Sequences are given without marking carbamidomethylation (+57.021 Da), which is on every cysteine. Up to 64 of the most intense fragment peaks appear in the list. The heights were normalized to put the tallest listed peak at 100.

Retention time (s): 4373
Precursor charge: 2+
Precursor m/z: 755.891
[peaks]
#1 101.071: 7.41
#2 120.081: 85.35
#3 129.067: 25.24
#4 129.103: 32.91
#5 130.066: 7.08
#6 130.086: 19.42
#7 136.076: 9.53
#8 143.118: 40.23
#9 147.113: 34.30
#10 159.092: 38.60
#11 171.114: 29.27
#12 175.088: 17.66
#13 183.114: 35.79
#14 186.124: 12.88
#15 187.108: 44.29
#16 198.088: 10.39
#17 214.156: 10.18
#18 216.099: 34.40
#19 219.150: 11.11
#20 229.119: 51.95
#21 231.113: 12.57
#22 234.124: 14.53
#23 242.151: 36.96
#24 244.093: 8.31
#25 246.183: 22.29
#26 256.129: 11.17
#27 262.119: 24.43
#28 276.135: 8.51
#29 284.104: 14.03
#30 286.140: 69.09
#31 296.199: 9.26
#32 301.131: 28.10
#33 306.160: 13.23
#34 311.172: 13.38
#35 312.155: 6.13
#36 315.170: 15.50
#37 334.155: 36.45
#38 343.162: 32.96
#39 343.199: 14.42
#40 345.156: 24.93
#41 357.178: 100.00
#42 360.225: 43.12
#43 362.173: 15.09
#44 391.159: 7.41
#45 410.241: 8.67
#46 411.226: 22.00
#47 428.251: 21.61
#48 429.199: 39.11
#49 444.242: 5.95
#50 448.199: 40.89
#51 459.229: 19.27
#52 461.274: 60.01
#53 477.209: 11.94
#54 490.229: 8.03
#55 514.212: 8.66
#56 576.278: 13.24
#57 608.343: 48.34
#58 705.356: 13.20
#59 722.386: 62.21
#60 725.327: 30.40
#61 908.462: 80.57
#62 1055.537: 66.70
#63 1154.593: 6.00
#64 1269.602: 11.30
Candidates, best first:
- AGIDVFWNFTNVK	0.99
Monoisotopic mass: 1509.7616 Da; Share of listed intensity explained: 73%; Protein: Redox-sensing transcriptional repressor Rex (rex, A0AAE6ISE7); Position in protein: 169-181; Measured neutral mass: 1509.767 Da; Order not fixed by the main ion series: A1-G2
Annotation: 101.071: a2, 120.081: imm(F), 129.067: b2, 129.103: y1-H2O, 130.086: y1-NH3, 143.118: int(GI-CO), 147.113: y1, 159.092: imm(W), 171.114: int(GI), 198.088: int(TN-H2O), 214.156: a3, 216.099: int(TN), 229.119: int(ID), 234.124: int(NF-CO), 242.151: b3, 246.183: y2, 262.119: int(NF), 286.140: int(GID), 301.131: int(WN), 306.160: int(FW-CO), 315.170: int(TNV), 334.155: int(FW), 343.199: y3-NH3, 357.178: b4, 360.225: y3, 362.173: int(DVF), 444.242: y4-NH3, 448.199: int(FWN), 461.274: y4, 477.209: int(NFTN), 608.343: y5, 705.356: y6-NH3, 722.386: y6, 908.462: y7, 1055.537: y8, 1154.593: y9

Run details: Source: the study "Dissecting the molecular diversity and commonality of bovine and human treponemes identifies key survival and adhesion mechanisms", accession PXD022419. Experimental condition: material: cell pellet. Protease for the digest: trypsin. Run on Q Exactive.